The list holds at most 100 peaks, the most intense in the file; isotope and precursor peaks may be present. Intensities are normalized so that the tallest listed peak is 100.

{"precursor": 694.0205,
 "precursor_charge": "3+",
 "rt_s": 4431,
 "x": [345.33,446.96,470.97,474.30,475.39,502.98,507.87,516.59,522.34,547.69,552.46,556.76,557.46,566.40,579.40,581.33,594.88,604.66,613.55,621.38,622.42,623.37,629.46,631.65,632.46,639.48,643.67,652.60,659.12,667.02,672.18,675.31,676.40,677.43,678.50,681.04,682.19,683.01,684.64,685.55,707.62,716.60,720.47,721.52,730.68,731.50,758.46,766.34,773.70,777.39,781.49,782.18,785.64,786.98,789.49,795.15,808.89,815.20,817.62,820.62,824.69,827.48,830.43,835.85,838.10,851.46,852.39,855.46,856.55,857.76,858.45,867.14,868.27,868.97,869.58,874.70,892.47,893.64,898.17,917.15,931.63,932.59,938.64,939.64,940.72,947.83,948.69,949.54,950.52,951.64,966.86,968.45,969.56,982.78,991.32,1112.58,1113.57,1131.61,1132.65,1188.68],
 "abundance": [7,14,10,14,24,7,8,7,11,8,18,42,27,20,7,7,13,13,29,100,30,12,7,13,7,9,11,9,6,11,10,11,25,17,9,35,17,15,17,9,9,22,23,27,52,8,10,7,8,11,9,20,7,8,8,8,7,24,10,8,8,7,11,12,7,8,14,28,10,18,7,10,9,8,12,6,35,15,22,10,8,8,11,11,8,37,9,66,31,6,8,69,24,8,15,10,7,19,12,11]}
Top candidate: VSVFDHGLLYGDGVFEGIR
Confidence: high
Modifications: none
Chemical formula: C96H142N24O28
Share of listed intensity explained: 51%
Bond coverage: 12 of 18
Fragment matches:
- y3, 345.33
- y4, 474.30
- y9²⁺, 475.39
- y10²⁺, 556.76
- b10²⁺, 566.40
- b11²⁺, 594.88
- y11²⁺, 613.55
- y5, 621.38
- y5 isotope, 622.42
- b12²⁺, 652.60
- b13²⁺, 681.04
- y6, 720.47
- b14²⁺, 730.68
- y7, 777.39
- y15²⁺, 824.69
- a8, 827.48
- b8, 855.46
- b8 isotope, 856.55
- y8, 892.47
- y8 isotope, 893.64
- y16²⁺, 898.17
- y17²⁺, 947.83
- y9, 949.54
- y9 isotope, 950.52
- b9, 968.45
- b9 isotope, 969.56
- y10, 1112.58
- b10, 1131.61
- b10 isotope, 1132.65
- b11, 1188.68

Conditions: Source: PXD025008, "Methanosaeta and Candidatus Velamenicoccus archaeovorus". Recorded for this sample: run type: fraction series; organism: Methanosaeta and Candidatus Velamenicoccus archaeovorus (enrichment culture); material: cells; medium: methanogenic medium with limonene as carbon source; fraction: gel slice 10. Proteins were proteolysed with trypsin. Fragmentation: CID; instrument: LTQ Orbitrap Velos. Fragment m/z values are accurate only to about 0.5.